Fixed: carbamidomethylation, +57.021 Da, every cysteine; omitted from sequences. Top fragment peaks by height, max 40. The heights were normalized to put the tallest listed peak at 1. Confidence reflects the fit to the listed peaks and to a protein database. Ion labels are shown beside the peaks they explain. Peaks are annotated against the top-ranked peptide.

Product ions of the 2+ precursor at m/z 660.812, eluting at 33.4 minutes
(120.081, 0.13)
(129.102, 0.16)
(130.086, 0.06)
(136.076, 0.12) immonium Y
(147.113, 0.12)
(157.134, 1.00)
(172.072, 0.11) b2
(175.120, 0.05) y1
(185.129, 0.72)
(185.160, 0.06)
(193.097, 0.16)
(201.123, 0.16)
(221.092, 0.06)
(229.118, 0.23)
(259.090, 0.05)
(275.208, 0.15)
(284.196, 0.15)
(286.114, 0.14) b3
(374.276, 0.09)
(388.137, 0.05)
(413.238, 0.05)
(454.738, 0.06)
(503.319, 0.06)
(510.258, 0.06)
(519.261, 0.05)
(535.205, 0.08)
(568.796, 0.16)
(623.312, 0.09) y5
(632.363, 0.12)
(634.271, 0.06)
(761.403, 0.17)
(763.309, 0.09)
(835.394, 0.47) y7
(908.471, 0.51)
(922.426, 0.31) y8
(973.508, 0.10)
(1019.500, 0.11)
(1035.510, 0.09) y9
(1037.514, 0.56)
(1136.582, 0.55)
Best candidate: NGNLSPDEYVGR - confident, 99%
Formula: C55H85N17O21 | Bond coverage: 6 of 11 | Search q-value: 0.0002 | Precursor neutral mass: 1319.609 Da

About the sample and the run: The sample: organism: Metallosphaera javensis; material: whole cells; treatment: none (host monoculture). Protease used: trypsin. The spectra come from Orbitrap Exploris 480, and fragmentation was by HCD.